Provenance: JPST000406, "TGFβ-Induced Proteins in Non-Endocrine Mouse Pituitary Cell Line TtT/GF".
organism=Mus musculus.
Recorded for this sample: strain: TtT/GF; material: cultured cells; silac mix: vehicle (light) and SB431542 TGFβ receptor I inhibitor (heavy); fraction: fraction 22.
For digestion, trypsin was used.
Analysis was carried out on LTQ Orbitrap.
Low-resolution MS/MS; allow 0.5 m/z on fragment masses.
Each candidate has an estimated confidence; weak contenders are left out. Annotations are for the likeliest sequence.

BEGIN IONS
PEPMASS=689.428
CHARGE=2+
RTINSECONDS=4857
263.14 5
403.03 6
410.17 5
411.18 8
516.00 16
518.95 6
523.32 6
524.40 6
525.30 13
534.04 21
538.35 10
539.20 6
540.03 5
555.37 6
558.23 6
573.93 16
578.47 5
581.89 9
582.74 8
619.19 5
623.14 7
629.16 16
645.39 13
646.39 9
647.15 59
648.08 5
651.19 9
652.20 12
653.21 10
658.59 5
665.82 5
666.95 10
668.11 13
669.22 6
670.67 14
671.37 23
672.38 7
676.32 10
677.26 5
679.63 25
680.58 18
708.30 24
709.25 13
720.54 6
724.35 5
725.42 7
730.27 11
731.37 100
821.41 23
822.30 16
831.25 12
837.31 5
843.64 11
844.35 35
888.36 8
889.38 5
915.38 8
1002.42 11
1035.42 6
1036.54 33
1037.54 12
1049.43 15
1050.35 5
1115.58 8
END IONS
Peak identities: y7 at 731.37; y8 +I at 844.35; y9 +A at 915.38; y10 +S at 1002.42; y11 +I at 1115.58; y11(2+) at 558.23; b5 at 534.04; b6 +I at 647.15; b6-H2O at 629.16; b10-H2O at 1035.42; a6 at 619.19; b6 isotope at 648.08
Match: YVISAIPPVLTAK(+6)
Conf.: 75%